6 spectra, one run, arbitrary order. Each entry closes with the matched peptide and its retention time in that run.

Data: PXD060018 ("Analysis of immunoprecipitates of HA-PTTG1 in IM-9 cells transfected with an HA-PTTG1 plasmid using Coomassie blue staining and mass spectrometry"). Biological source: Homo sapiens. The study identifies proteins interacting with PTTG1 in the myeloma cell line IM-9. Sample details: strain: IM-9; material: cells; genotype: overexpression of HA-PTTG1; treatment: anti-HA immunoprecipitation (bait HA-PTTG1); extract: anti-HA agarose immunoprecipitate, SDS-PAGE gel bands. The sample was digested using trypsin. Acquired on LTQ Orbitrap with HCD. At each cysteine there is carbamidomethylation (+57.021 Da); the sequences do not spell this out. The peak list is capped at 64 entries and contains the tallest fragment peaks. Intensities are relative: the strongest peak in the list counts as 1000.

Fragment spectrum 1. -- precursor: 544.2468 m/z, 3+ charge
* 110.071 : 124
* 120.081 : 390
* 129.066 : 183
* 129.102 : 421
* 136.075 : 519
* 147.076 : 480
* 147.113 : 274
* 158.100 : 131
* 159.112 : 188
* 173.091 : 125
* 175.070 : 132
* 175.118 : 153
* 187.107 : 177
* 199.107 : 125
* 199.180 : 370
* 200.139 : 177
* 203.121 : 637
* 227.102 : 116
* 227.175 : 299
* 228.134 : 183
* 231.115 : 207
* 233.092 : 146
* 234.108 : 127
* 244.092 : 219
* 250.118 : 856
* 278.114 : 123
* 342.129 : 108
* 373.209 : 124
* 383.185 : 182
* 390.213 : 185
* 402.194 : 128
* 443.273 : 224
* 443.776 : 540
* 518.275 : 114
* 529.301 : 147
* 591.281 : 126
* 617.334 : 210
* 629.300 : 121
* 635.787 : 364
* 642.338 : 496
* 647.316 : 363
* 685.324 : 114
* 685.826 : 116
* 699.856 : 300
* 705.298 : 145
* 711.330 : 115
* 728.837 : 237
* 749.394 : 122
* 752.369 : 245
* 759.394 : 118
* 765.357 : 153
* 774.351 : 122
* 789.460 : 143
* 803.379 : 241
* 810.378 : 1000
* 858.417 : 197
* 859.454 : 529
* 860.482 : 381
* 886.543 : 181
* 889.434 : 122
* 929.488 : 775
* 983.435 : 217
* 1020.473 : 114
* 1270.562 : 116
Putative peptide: SSSVSYMHWYQQK - very strong
Annotated peaks: immonium Y 136.08, a2 147.08, y1-H2O 129.10, y9²⁺ 635.79, y1 147.11, y5 752.37, y11²⁺ 728.84, b3-H2O 244.09, b2 175.07, a3 234.11, immonium H 110.07, y6 889.43, y10²⁺ M+1 685.83, y9 1270.56, y10²⁺ 685.32, y7 1020.47
Eluted at 44.0 min

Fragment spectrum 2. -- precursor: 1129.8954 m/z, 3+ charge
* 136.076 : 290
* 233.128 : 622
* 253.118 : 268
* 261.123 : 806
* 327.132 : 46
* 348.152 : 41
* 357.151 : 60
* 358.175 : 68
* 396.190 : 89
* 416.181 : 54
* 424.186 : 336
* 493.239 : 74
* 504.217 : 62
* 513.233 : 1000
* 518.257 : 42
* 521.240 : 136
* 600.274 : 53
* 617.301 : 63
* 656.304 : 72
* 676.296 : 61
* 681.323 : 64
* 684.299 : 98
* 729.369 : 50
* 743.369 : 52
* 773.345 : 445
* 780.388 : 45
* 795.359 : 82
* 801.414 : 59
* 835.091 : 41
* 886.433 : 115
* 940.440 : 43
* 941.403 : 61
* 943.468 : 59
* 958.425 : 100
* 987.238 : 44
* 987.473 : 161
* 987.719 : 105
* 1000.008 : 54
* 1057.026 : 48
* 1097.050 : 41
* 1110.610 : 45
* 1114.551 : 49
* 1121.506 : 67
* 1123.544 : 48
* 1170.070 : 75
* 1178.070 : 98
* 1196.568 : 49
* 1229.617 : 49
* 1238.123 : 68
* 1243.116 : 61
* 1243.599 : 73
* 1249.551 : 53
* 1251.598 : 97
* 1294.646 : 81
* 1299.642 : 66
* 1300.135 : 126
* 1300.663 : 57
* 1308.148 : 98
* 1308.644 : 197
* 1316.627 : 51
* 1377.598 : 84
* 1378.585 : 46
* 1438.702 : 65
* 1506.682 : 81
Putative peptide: YPSYGLNYYQQKPVALINNQFLPYPYYA - very strong
Annotated peaks: y4 513.23, b2 261.12, a2 233.13, y6 773.35, internal-YPY 424.19, immonium Y 136.08, y2 253.12, b22²⁺ M+1 1308.64, internal-PYPY 521.24, b22-NH3²⁺ M+1 1300.14, y7 886.43, b8 958.43, b20²⁺ 1178.07, internal-PYPYY 684.30, b22²⁺ 1308.15, b21²⁺ 1251.60, b11 1377.60, b7 795.36, internal-PYP 358.18, b9 1121.51, b22-NH3²⁺ 1299.64, b6 681.32, internal-NNQF 504.22, b21-NH3²⁺ 1243.12, y5 676.30, b8-NH3 941.40, internal-NNQ 357.15, b16²⁺ 943.47, b17²⁺ 1000.01, y3 416.18, b10 1249.55, b18²⁺ 1057.03, internal-YY 327.13, internal-PSYGL 518.26, b3 348.15
Eluted at 118.4 min

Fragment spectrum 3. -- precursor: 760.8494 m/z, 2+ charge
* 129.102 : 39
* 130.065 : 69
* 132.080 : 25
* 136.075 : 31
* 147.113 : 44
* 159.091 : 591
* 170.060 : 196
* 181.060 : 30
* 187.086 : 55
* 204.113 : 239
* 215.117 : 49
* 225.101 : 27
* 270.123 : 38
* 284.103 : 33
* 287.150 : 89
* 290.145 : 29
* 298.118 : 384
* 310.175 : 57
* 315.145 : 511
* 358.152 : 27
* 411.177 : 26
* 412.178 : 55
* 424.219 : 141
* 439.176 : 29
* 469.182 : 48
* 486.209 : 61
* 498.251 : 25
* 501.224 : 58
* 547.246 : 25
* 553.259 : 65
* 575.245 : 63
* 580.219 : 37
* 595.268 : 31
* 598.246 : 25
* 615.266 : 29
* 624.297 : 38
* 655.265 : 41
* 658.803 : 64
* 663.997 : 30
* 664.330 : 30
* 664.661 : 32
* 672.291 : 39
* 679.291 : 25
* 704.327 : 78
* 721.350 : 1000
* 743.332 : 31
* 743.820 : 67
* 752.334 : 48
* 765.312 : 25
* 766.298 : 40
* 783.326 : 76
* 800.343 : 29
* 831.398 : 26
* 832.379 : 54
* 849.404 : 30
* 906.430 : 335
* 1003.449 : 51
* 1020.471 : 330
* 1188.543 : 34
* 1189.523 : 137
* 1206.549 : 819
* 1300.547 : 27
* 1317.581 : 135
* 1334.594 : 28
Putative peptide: WQWNGQPAENYK - very strong
Annotated peaks: y6 721.35, y10 1206.55, immonium W 159.09, b2 315.15, b2-NH3 298.12, y8 906.43, y9 1020.47, y3 424.22, y10-NH3 1189.52, y11-NH3 1317.58, a2 287.15, y6-NH3 704.33, b6-NH3 783.33, y4 553.26, y11-H2O²⁺ 658.80, internal-PAENY 575.25, internal-QWNG 486.21, b3 501.22, y2 310.18, internal-PAEN 412.18, y7-NH3 832.38, y9-NH3 1003.45, p-NH3²⁺ 752.33, y1 147.11, b5-NH3 655.27, b5 672.29, y1-H2O 129.10, y5 624.30, y10-H2O 1188.54, y10-NH3²⁺ 595.27, immonium Y 136.08, y7 849.40, b6 800.34, b4 615.27, internal-WNG 358.15, y7-H2O 831.40
Eluted at 50.8 min

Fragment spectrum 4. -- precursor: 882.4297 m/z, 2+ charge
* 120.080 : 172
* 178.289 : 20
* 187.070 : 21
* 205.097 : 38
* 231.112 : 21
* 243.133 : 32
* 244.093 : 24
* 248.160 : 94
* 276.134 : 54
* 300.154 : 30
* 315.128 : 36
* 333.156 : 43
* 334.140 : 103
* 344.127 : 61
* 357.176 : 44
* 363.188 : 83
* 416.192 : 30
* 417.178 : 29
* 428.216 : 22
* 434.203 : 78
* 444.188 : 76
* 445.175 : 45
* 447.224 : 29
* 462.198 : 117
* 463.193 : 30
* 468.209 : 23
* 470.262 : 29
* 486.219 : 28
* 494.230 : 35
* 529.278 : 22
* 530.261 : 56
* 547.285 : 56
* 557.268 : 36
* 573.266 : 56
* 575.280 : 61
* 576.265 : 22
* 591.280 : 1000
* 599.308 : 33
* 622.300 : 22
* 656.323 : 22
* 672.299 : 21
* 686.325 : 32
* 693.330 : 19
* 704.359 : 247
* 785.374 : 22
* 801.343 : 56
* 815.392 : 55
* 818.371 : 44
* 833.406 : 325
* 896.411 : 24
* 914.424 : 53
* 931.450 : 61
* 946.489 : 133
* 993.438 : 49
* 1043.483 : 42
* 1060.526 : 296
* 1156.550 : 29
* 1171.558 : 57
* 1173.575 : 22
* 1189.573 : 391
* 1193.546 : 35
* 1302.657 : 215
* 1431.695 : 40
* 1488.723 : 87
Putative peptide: GAFGEIENIELPMDTK - very strong
Annotated peaks: y5 591.28, y10 1189.57, y7 833.41, y9 1060.53, y6 704.36, y11 1302.66, immonium F 120.08, y8 946.49, b5 462.20, internal-FGE 334.14, y2 248.16, y13 1488.72, y3 363.19, a5 434.20, b5-H2O 444.19, internal-PMD 344.13, b6 575.28, b9 931.45, y10-H2O 1171.56, a6 547.29, y5-H2O 573.27, b8-NH3 801.34, y7-H2O 815.39, b3 276.13, b9-NH3 914.42, internal-PMDT 445.18, internal-IEN 357.18, b8 818.37, b4 333.16, y12 1431.70, internal-FG 205.10, b6-H2O 557.27, y4 494.23, internal-EI 243.13, internal-GEI 300.15, internal-FGEI 447.22, internal-IENI 470.26, b11-NH3 1156.55, internal-EIEN 486.22, internal-EN 244.09, b11 1173.58, internal-GE 187.07
Eluted at 91.3 min

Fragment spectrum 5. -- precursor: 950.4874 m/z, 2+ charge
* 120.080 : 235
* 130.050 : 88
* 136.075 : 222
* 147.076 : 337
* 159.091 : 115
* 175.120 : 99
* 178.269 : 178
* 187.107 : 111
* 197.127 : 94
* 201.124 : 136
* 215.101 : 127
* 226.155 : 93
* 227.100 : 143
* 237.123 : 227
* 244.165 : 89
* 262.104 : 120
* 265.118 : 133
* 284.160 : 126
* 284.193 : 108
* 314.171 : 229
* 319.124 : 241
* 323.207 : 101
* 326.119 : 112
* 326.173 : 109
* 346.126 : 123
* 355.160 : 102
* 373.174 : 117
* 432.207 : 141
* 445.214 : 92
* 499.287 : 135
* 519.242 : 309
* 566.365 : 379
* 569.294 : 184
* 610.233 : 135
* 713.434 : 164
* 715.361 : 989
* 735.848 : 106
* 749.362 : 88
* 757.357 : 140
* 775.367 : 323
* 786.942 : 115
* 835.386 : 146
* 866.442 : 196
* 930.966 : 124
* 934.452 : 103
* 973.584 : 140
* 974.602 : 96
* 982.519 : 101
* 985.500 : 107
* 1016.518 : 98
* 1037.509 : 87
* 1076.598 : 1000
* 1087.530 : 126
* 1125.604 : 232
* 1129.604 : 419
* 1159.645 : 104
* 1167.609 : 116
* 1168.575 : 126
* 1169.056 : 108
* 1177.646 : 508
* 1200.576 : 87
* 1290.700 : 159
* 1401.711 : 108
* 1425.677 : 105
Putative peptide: DVVMTQTPLSLPVSLGDQ - very strong
Annotated peaks: y7 715.36, y1 147.08, b7 775.37, y5 519.24, y3 319.12, y11 1125.60, b3 314.17, internal-PVSLGD 569.29, y4 432.21, b7-H2O 757.36, b2 215.10, b11-NH3 1168.58, internal-PVS 284.16, y2 262.10, internal-SLGD 373.17, b11-H2O 1167.61, a2 187.11, b9 985.50, b4 445.21, y1-NH3 130.05
Eluted at 110.1 min

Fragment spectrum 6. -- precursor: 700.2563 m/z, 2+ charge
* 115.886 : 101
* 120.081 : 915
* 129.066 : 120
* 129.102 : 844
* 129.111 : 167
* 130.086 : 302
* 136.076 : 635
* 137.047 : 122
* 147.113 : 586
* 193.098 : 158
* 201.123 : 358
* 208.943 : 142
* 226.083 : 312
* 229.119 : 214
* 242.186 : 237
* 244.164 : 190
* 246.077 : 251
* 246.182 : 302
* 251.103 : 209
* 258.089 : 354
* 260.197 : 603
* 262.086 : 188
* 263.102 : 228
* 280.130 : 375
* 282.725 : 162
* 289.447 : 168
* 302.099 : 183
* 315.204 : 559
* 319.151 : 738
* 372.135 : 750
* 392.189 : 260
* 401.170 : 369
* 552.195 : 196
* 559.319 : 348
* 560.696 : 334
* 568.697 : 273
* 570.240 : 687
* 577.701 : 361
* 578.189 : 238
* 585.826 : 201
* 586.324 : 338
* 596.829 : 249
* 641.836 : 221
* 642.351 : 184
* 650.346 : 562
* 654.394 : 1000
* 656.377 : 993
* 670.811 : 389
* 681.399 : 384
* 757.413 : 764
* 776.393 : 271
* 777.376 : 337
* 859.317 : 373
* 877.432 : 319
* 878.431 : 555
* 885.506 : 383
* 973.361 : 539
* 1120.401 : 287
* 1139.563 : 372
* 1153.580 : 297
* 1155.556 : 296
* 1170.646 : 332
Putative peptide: CPNPTCENM(+15.99)NF - very strong
Annotated peaks: immonium F 120.08, b3 372.14, b5 570.24, b8 973.36, y2 280.13, b7 859.32, b2 258.09, b9 1120.40, y2-NH3 263.10
Eluted at 29.1 min